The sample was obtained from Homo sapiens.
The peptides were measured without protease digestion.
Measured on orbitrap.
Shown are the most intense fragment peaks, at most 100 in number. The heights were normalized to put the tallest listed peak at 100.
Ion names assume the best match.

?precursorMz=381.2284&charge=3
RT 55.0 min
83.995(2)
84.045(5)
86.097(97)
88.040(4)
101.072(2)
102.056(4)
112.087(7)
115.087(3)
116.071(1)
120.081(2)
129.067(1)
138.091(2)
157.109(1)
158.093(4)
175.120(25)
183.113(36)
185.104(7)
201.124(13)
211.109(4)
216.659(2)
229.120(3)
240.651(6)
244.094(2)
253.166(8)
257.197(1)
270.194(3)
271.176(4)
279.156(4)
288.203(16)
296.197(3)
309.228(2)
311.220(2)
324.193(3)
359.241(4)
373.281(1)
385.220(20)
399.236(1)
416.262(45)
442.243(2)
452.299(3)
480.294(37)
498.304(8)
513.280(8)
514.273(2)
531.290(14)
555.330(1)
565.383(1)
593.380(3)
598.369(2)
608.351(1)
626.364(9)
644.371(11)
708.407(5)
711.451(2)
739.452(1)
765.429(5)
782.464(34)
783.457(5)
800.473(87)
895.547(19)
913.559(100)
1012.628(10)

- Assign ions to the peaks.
  175.120 y1, 288.203 y2, 359.241 y3, 416.262 y4, 531.290 y5, 644.371 y6, 800.473 y7, 913.559 y8, 1012.628 y9, 229.120 b2, 498.304 b4, 157.109 y1-H2O, 158.093 y1-NH3, 270.194 y2-H2O, 271.176 y2-NH3, 399.236 y4-NH3, 513.280 y5-H2O, 626.364 y6-H2O, 782.464 y7-H2O, 895.547 y8-H2O, 211.109 b2-H2O, 324.193 b3-H2O, 480.294 b4-H2O, 240.651 b4-H2O^2+, 593.380 b5-H2O, 708.407 b6-H2O, 765.429 b7-H2O, 102.056 a1, 201.124 a2, 101.072 internal GA-CO, 129.067 internal GA, 244.094 internal DGA, 385.220 internal RLD, 442.243 internal RLDG, 84.045 imm. E-H2O, 86.097 imm. L/I, 88.040 imm. D, 112.087 imm. R-NH3

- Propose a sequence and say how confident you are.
  EVIRLDGAIR
ID confidence: secure, 99%
Not ruled out: none

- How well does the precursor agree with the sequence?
  The calculated m/z comes out at 381.2278, for an error of +1.6 ppm.

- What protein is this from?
  3-hydroxyacyl-CoA dehydrogenase type-2 (HSD17B10, Q99714), residues 249 to 258.

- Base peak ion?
  The peak at m/z 913.559 is y8: the last 8 residues (IRLDGAIR), charge 1+.